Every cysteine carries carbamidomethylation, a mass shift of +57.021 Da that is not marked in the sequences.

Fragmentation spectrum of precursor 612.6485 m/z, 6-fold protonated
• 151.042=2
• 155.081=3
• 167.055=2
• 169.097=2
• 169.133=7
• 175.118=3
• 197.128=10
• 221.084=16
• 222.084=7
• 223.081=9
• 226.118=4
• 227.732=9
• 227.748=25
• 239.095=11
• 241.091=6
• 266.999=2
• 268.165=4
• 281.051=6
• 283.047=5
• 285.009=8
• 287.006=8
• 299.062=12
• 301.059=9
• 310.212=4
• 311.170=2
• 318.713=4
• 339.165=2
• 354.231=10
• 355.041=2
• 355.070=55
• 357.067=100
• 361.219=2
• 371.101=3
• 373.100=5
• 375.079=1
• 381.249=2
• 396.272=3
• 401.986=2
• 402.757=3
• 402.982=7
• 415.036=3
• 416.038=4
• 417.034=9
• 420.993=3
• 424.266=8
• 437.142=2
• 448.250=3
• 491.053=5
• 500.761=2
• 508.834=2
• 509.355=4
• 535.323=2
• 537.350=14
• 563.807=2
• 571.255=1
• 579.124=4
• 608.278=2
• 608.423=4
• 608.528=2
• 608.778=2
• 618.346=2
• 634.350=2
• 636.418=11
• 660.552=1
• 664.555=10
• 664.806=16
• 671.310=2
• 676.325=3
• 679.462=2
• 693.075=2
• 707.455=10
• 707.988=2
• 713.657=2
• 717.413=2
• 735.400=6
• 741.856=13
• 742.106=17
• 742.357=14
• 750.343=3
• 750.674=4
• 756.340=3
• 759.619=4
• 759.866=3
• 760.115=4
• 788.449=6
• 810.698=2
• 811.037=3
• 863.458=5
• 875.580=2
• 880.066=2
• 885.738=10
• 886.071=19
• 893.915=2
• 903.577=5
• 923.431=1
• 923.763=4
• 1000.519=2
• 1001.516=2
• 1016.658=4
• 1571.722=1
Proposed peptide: RPGIIVAPVLPGAYQQSHSQGYGYMHQTSVSSVR
Match confidence: 99%
Precursor mass error: -0.0 ppm; Explained intensity: 25%; Bonds covered: 20 of 33; Measured neutral mass: 3669.847 Da
What each peak is: 175.118 is y1, 318.713 is b6^2, 354.231 is b7^2, 361.219 is y3, 396.272 is a4, 402.757 is b8^2, 424.266 is b4, 448.250 is y4, 500.761 is y9^2, 508.834 is b10^2, 509.355 is a5, 537.350 is b5, 608.423 is a6, 634.350 is y6, 636.418 is b6, 676.325 is y12^2, 679.462 is a7, 707.455 is b7, 713.657 is y19^3, 735.400 is y7, 756.340 is y20^3, 810.698 is y21^3, 811.037 is y21^3 isotope, 863.458 is y8, 875.580 is a9, 885.738 is y24^3, 886.071 is y24^3 isotope, 893.915 is y16^2, 903.577 is b9, 923.431 is y25^3, 923.763 is y25^3 isotope, 1000.519 is y9, 1001.516 is y9 isotope, 1016.658 is b10, 1571.722 is y14

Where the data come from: Protein digestion was performed with trypsin. Method used for fragmentation: HCD.